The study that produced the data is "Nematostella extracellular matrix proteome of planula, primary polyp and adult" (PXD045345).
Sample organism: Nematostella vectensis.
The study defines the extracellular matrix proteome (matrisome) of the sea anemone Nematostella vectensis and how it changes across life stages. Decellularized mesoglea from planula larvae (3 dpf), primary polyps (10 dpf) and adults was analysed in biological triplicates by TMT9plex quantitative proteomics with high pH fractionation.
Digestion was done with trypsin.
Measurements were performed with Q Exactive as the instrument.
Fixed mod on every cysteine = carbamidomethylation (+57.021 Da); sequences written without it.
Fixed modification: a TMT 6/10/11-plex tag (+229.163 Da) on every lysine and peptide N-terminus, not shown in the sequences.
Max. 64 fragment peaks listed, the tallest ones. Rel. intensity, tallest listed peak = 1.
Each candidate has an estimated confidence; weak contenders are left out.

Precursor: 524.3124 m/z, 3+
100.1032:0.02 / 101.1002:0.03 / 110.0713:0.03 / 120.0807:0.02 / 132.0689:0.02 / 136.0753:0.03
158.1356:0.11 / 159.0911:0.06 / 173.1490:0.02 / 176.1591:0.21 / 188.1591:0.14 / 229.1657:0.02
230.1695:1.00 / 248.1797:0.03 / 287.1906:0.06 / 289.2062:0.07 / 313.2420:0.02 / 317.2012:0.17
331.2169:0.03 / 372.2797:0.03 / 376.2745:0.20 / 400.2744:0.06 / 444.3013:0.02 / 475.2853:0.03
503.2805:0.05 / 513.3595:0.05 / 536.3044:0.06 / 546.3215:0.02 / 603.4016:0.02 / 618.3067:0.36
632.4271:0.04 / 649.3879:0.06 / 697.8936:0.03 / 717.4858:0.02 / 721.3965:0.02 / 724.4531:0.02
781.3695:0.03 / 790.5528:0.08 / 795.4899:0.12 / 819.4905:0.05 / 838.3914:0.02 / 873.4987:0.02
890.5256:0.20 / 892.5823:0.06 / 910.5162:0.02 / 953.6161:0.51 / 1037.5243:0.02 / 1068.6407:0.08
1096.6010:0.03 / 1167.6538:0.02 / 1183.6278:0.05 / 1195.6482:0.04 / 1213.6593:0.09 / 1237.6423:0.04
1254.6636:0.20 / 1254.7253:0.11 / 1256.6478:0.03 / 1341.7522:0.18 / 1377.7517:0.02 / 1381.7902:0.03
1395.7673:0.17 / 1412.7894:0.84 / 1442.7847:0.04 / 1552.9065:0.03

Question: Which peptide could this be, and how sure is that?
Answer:
* SWDYGKK | near certain

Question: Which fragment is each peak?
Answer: 136.0753: imm. Y, 159.0911: imm. W, 230.1695: tag ion, 289.2062: a_1, 317.2012: b_1, 376.2745: y_1, 475.2853: a_2, 503.2805: b_2, 618.3067: b_3, 781.3695: b_4, 790.5528: y_3, 838.3914: b_5, 953.6161: y_4, 1068.6407: y_5, 1167.6538: a_6, 1195.6482: b_6, 1254.7253: y_6

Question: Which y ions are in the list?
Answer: y1, y3, y4, y5 and y6.

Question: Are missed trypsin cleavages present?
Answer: 1 (after K6).

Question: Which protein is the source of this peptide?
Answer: Laminin subunit beta-1 (NEMVEDRAFT_v1g187372, A7S9X8), residues 139 to 145.